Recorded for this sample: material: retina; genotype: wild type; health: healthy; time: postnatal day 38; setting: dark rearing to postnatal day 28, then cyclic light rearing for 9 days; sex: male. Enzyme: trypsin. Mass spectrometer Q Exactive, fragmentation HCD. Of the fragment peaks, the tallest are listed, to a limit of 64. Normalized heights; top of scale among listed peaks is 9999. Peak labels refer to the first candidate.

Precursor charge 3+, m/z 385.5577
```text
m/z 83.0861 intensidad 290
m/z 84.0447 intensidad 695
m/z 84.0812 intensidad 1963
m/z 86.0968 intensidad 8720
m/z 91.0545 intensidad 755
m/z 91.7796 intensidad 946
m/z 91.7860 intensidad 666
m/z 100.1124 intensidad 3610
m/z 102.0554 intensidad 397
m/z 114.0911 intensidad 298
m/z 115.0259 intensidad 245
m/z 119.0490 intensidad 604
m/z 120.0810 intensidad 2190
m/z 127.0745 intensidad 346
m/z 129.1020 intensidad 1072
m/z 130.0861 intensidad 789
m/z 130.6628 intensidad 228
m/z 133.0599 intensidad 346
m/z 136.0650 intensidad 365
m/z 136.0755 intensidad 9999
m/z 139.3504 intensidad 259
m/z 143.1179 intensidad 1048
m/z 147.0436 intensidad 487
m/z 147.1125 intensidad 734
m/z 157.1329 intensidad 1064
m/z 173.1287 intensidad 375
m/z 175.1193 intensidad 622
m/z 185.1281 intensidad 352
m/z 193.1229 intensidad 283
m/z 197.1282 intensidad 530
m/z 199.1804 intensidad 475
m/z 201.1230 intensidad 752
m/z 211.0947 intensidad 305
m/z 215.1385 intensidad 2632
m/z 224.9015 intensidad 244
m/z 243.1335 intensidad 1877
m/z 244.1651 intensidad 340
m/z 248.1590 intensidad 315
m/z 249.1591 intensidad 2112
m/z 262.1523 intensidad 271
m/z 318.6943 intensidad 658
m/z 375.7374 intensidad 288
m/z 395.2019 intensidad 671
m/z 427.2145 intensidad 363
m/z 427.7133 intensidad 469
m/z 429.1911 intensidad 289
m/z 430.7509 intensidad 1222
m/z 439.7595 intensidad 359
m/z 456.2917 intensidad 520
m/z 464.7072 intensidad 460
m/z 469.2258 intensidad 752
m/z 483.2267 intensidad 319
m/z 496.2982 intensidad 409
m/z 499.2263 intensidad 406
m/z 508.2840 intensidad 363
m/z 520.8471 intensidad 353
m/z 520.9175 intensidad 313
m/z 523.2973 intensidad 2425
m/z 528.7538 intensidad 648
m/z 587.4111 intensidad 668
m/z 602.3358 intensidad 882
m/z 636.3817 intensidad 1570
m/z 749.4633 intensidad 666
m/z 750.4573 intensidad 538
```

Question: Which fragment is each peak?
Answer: 147.1125 (y(1)), 523.2973 (y(4)), 262.1523 (y(4)++), 636.3817 (y(5)), 318.6943 (y(5)++), 749.4633 (y(6)), 439.7595 (y(7)++), 496.2982 (y(8)++), 129.1020 (y(1)-H2O), 130.0861 (y(1)-NH3), 430.7509 (y(7)-H2O++), 249.1591 (a(2)), 215.1385 (internal LE-CO), 243.1335 (internal LE), 84.0447 (imm(E-H2O)), 84.0812 (imm(K-NH3)), 86.0968 (imm(L/I)), 102.0554 (imm(E)), 136.0755 (imm(Y))

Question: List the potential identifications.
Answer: YLELLGYRK 99%